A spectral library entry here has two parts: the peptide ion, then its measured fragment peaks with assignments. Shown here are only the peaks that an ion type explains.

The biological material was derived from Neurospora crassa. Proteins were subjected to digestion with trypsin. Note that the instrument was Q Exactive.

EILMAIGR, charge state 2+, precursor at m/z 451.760
    {102.055, 15} <a1>
    {104.053, 13} <M immonium>
    {112.087, 18} <R-NH3 immonium>
    {157.109, 19} <y1-H2O>
    {158.093, 25} <y1-NH3>
    {175.119, 100} <y1>
    {215.115, 15} <y2-NH3>
    {215.139, 100} <a2>
    {225.123, 10} <b2-H2O>
    {232.141, 15} <y2>
    {243.134, 24} <b2>
    {316.170, 12} <int LMA>
    {328.200, 11} <y3-NH3>
    {338.210, 13} <b3-H2O>
    {345.225, 21} <y3>
    {416.263, 58} <y4>
    {547.302, 43} <y5>
    {660.388, 43} <y6>
Confidence: 99%

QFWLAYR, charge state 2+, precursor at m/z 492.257
    {101.071, 10} <a1>
    {112.088, 10} <R-NH3 immonium>
    {120.081, 93} <F immonium>
    {136.076, 37} <Y immonium>
    {158.093, 21} <y1-NH3>
    {159.092, 100} <W immonium>
    {175.119, 90} <y1>
    {207.113, 12} <int AY-CO>
    {235.110, 9} <int AY>
    {248.139, 26} <a2>
    {258.123, 32} <b2-H2O>
    {272.175, 14} <int WL-CO>
    {300.170, 8} <int WL>
    {321.157, 22} <y2-NH3>
    {338.183, 18} <y2>
    {371.209, 4} <int WLA>
    {392.193, 9} <y3-NH3>
    {409.220, 55} <y3>
    {445.189, 9} <b3-NH3>
    {522.307, 68} <y4>
    {708.385, 63} <y5>
    {855.464, 6} <y6>
Confidence: 99%

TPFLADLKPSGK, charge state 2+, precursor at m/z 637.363
    {120.081, 87} <F immonium>
    {129.103, 100} <y1-H2O>
    {130.087, 18} <y1-NH3>
    {147.113, 24} <y1>
    {171.113, 19} <a2>
    {199.108, 17} <b2>
    {204.135, 6} <y2>
    {300.156, 10} <int LAD>
    {346.176, 14} <b3>
    {370.210, 6} <y4-H2O>
    {388.220, 35} <y4>
    {629.405, 6} <y6>
    {815.465, 8} <y8>
    {928.556, 6} <y9>
Confidence: 99%